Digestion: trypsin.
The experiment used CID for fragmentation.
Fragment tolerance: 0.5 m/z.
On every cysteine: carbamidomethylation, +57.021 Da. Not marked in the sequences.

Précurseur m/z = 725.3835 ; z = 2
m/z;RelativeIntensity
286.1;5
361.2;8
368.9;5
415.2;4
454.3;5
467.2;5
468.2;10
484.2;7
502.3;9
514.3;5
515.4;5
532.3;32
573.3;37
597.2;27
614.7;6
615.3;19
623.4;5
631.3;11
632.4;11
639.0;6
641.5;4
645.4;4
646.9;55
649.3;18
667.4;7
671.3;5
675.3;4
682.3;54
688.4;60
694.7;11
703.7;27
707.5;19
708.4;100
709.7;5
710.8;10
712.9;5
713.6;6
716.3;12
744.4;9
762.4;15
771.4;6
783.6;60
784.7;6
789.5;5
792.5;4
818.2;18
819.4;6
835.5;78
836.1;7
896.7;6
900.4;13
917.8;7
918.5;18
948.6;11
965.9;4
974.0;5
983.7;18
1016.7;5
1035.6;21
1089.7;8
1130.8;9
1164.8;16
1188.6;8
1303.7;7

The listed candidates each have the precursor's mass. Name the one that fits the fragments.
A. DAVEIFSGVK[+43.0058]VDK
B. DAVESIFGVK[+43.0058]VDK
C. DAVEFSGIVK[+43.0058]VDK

(B)

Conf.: 0.90
Fragment matches: b3 (286.1), y3 (361.2), b4 (415.2), b5-H2O (484.2), b5 (502.3), y4-H2O (514.3), y4-NH3 (515.4), y4 (532.3), b6-H2O (597.2), b6 (615.3), y5 (631.3), y11²⁺ (632.4), y6-NH3 (671.3), y6 (688.4), parent-H2O²⁺ (716.3), b7-H2O (744.4), b7 (762.4), b8 (819.4), y7 (835.5), b9-H2O (900.4), b9 (918.5), y8 (948.6), y9 (1035.6), y10 (1164.8), b11 (1188.6), b12 (1303.7)